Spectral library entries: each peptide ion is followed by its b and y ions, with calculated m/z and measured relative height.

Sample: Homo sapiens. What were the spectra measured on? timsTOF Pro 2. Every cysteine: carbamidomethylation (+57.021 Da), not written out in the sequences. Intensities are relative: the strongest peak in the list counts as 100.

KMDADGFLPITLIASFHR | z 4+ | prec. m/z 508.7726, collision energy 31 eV
> 309.161 / 52 y5++
> 312.178 / 46 y2
> 375.170 / 16 b3
> 446.207 / 36 b4
> 459.246 / 34 y3
> 546.278 / 16 y4
> 561.234 / 39 b5
> 617.315 / 56 y5
> 618.255 / 41 b6
> 730.399 / 78 y6
> 765.324 / 100 b7
> 829.457 / 4 y15++
> 843.484 / 40 y7
> 878.408 / 9 b8
> 944.531 / 52 y8
> 975.460 / 14 b9
> 1057.615 / 20 y9

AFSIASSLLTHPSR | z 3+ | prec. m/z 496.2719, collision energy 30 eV
> 248.635 / 3 y4++
> 306.145 / 12 b3
> 355.701 / 34 y6++
> 359.204 / 47 y3
> 412.243 / 32 y7++
> 496.263 / 40 y4
> 499.275 / 83 y9++
> 534.793 / 13 y10++
> 591.336 / 39 y11++
> 597.310 / 43 y5
> 634.852 / 32 y12++
> 656.848 / 3 b13++
> 710.394 / 59 y6
> 823.478 / 40 y7
> 910.510 / 23 y8
> 997.543 / 22 y9
> 1068.580 / 100 y10

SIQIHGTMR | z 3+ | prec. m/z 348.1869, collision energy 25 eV
> 301.147 / 68 y5++
> 306.159 / 34 y2
> 329.182 / 38 b3
> 421.719 / 64 y7++
> 464.229 / 100 y4
> 601.287 / 54 y5
> 714.372 / 27 y6
> 842.430 / 19 y7

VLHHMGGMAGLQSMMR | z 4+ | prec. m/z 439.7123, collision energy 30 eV
> 350.219 / 44 b3
> 366.684 / 47 b7++
> 432.204 / 57 b8++
> 437.200 / 42 y3
> 487.278 / 42 b4
> 524.232 / 31 y4
> 618.318 / 64 b5
> 652.291 / 69 y5
> 732.361 / 100 b7
> 791.362 / 38 b15++
> 863.401 / 31 b8
> 991.460 / 18 b10

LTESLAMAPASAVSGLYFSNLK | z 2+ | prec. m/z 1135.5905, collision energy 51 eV
> 746.375 / 49 b7
> 771.404 / 41 y6
> 817.412 / 49 b8
> 1127.609 / 70 y10
> 1198.647 / 56 y11
> 1356.716 / 31 y13
> 1453.769 / 100 y14

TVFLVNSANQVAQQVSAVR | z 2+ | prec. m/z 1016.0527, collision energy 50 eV
> 345.224 / 65 y3
> 348.192 / 74 b3
> 432.257 / 48 y4
> 461.276 / 38 b4
> 531.325 / 57 y5
> 560.344 / 57 b5
> 659.383 / 43 y6
> 674.387 / 25 b6
> 761.419 / 44 b7
> 787.442 / 100 y7
> 832.456 / 44 b8
> 858.479 / 54 y8
> 946.499 / 44 b9
> 957.548 / 39 y9
> 1074.558 / 25 b10
> 1085.606 / 51 y10
> 1173.626 / 43 b11
> 1199.649 / 75 y11
> 1270.686 / 64 y12
> 1357.718 / 28 y13
> 1471.761 / 44 y14

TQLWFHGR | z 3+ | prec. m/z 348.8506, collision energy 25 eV
> 230.114 / 10 b2
> 232.140 / 12 y2
> 258.638 / 14 y4++
> 343.198 / 11 b3
> 351.677 / 14 y5++
> 369.199 / 58 y3
> 408.219 / 13 y6++
> 516.268 / 97 y4
> 529.277 / 16 b4
> 702.347 / 100 y5
> 815.431 / 8 y6